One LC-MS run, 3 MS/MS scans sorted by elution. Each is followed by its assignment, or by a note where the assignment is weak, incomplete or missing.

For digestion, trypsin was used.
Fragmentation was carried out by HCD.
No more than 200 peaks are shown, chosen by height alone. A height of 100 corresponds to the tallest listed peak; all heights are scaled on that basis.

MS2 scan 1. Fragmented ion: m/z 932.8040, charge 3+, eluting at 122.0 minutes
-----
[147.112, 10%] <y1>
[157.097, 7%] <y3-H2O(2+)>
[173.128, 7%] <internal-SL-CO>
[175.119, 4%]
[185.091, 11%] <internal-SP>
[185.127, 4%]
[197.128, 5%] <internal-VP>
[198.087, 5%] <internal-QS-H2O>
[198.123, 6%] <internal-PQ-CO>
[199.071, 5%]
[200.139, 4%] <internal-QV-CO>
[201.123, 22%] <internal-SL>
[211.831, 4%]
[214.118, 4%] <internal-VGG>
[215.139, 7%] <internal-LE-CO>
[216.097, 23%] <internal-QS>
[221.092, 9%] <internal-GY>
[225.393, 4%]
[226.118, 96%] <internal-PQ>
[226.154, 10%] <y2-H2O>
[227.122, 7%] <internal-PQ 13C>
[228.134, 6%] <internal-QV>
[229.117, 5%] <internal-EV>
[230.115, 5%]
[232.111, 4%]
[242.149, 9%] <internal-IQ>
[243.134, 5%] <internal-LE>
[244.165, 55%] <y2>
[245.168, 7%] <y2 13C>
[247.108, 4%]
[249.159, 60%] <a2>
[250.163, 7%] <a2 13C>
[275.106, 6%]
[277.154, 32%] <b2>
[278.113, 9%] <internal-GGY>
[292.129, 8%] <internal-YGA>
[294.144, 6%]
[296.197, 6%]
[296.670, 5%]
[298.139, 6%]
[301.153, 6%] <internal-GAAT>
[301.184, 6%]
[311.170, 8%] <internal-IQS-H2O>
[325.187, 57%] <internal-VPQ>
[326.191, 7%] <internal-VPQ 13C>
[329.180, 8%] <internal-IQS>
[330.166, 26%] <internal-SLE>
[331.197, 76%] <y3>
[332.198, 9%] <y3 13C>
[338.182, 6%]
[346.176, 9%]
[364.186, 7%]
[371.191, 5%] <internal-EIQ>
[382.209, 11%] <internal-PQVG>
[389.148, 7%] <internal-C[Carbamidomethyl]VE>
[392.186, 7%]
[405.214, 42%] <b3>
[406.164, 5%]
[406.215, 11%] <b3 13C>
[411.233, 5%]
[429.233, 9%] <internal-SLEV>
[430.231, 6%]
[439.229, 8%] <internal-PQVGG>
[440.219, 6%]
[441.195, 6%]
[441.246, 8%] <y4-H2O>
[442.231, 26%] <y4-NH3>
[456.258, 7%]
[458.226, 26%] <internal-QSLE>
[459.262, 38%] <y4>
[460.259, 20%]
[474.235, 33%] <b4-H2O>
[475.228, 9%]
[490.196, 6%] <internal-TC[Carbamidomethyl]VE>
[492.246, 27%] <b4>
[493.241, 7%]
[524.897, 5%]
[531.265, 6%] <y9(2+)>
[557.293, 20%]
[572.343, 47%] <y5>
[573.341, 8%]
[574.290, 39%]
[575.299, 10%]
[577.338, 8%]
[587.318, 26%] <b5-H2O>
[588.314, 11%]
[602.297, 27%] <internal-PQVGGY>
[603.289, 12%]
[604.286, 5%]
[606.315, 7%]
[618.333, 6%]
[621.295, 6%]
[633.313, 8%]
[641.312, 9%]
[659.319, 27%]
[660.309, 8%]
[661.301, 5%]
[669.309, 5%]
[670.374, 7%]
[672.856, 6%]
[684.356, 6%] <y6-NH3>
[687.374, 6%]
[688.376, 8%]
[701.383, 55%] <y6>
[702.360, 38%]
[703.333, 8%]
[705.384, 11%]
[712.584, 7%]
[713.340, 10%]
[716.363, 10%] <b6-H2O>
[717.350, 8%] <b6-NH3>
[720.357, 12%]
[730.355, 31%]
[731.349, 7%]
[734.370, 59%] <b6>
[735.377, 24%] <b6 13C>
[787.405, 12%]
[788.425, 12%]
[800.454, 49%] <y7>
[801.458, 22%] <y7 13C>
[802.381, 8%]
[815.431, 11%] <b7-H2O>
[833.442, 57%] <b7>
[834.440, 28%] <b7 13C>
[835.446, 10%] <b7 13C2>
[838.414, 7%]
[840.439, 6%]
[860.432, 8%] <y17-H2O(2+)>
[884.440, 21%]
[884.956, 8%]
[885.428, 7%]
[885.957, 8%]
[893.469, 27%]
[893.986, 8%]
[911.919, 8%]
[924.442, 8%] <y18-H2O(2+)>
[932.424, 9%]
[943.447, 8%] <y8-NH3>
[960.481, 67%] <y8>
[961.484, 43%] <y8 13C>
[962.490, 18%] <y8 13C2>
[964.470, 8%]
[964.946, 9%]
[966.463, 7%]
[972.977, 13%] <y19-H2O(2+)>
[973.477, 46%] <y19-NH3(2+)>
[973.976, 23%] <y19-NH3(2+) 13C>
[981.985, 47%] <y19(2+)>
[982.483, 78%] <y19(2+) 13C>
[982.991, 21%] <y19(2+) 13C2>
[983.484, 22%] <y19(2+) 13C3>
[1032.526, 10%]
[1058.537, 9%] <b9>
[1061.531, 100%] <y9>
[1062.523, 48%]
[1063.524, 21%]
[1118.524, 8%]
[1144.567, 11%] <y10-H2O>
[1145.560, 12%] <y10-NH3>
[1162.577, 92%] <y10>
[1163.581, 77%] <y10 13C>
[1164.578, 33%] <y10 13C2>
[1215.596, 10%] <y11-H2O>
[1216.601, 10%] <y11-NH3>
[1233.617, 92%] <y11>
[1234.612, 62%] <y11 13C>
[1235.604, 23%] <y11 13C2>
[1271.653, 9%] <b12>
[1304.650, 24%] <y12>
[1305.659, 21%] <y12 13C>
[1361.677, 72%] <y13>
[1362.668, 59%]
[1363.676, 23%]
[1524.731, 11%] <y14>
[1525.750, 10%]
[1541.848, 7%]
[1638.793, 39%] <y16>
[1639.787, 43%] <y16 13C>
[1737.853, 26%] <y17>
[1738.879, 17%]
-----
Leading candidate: YIQSLEVPQVGGYGAATTC[Carbamidomethyl]VEIQSPK at M+1
Confidence: very high
Mods: carbamidomethylation on C19 | Matched intensity: 74% | Bonds covered: 21 of 25 | Taxon: Bdellovibrio bacteriovorus

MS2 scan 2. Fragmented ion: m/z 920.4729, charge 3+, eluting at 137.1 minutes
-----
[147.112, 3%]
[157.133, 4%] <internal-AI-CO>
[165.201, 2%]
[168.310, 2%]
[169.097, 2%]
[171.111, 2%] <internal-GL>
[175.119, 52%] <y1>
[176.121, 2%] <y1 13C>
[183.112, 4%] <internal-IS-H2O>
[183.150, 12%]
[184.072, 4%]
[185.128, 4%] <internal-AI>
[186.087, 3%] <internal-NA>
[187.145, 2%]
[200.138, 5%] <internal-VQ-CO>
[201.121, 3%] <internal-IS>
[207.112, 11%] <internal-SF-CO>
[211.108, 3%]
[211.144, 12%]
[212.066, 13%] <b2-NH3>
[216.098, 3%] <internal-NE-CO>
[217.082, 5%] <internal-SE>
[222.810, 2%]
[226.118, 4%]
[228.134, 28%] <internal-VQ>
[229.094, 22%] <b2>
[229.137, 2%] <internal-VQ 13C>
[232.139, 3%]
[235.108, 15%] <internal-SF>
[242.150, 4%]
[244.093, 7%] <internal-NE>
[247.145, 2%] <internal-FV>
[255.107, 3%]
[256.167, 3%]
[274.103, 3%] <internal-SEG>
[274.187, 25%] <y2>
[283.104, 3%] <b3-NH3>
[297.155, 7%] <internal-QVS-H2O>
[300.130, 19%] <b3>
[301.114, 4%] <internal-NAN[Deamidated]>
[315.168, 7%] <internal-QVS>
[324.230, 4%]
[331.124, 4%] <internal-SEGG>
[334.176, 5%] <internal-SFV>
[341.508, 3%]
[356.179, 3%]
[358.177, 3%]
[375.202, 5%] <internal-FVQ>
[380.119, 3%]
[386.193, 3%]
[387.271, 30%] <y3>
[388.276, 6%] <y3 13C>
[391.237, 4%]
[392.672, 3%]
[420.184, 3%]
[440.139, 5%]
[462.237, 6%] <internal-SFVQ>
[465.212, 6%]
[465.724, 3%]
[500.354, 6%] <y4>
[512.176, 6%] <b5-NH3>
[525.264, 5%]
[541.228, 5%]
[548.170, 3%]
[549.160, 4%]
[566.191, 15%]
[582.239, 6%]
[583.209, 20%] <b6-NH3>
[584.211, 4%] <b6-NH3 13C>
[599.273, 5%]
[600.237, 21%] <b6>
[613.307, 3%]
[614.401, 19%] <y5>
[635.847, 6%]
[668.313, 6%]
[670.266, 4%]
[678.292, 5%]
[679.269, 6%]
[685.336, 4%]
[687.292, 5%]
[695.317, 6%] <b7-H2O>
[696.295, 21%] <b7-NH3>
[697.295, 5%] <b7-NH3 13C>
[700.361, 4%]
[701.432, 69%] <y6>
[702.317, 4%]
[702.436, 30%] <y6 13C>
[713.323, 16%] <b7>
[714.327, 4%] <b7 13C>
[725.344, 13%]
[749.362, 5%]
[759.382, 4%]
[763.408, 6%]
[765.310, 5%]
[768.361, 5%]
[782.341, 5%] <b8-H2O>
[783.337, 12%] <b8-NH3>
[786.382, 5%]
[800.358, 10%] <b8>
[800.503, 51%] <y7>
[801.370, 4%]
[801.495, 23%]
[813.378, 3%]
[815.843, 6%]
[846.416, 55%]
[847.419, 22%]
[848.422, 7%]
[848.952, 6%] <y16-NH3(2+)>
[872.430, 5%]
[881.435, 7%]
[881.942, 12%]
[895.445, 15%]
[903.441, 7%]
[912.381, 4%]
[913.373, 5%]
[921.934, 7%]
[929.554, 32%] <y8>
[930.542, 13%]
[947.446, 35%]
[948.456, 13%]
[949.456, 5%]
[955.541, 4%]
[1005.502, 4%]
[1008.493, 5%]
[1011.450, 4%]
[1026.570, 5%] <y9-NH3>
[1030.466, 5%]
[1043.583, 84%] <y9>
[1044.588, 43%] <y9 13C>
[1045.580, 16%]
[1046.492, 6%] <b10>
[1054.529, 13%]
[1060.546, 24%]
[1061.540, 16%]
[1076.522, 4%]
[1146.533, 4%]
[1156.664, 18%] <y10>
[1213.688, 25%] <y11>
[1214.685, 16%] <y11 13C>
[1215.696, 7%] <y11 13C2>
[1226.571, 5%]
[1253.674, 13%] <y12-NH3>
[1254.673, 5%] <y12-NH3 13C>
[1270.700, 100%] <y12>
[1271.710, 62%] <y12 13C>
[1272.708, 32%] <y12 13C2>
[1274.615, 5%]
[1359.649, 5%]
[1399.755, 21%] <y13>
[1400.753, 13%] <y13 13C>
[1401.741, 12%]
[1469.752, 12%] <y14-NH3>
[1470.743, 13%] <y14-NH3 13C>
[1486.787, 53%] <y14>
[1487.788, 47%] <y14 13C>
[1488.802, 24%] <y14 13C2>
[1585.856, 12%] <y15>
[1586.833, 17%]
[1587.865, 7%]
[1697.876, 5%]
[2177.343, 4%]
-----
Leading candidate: NNAN[Deamidated]NAISFVQVSEGGLNEVSNILVR
Confidence: low
Also possible: NNANN[Deamidated]AISFVQVSEGGLNEVSNILVR [very low]
These differ only in where the modification sits.

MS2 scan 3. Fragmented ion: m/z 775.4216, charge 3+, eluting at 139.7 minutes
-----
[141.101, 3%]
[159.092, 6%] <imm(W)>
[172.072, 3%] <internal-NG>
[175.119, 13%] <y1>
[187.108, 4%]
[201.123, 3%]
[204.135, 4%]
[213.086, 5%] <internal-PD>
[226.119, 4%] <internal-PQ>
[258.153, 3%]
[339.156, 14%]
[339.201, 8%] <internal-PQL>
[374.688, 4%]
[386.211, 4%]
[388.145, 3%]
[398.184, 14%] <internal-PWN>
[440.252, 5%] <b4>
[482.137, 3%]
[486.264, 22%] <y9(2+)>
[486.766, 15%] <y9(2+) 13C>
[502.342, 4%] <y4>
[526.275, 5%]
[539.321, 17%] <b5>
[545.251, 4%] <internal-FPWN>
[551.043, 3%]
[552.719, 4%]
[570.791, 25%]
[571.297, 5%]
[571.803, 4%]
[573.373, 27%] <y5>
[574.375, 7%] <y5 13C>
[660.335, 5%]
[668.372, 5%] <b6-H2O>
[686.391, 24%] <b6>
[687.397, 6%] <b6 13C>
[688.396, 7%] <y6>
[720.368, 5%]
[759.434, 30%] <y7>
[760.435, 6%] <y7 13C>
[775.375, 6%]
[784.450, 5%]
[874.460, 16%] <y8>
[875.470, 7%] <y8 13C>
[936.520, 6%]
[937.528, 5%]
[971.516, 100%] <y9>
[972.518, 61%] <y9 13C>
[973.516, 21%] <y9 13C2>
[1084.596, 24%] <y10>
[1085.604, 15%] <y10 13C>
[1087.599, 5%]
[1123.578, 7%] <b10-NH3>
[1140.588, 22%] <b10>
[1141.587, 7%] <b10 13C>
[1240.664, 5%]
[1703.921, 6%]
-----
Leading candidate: TPQLVFPWNGVLPDADAITLR at M+1
Confidence: very high
Mods: none | Matched intensity: 79% | Bonds covered: 12 of 20 | Taxon: Bdellovibrio bacteriovorus